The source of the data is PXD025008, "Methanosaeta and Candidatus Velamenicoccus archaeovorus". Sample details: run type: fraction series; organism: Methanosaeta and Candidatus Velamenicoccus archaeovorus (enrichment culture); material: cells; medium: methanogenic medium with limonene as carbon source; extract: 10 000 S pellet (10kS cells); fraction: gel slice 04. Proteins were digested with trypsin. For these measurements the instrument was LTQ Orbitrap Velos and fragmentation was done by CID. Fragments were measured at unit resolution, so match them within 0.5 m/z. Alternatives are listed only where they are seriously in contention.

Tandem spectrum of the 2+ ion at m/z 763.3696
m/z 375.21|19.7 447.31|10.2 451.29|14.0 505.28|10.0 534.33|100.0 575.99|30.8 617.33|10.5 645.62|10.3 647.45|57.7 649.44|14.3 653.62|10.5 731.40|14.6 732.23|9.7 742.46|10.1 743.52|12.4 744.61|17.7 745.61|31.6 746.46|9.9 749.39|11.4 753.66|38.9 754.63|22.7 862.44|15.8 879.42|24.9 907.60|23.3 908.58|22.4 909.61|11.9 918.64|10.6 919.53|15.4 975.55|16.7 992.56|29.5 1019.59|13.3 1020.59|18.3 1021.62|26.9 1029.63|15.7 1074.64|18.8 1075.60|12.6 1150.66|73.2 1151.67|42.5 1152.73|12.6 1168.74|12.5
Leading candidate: IDEM(ox)NFLLSQSGR
Match confidence: near certain, 99%
PTMs: oxidation on M4 | Calculated mass: 1524.7242 Da | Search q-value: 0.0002 | Order not fixed by the main ion series: I1-D2, F6-L7, Q10-R13
Fragment matches:
447.31	y4
505.28	b4
534.33	y5
575.99	y10-H2O^2
647.45	y6
649.44	y11^2
742.46	y7-H2O
743.52	y7-NH3
749.39	b6-NH3
862.44	b7-NH3
879.42	b7
907.60	y8
975.55	b8-NH3
992.56	b8
1021.62	y9
1168.74	y10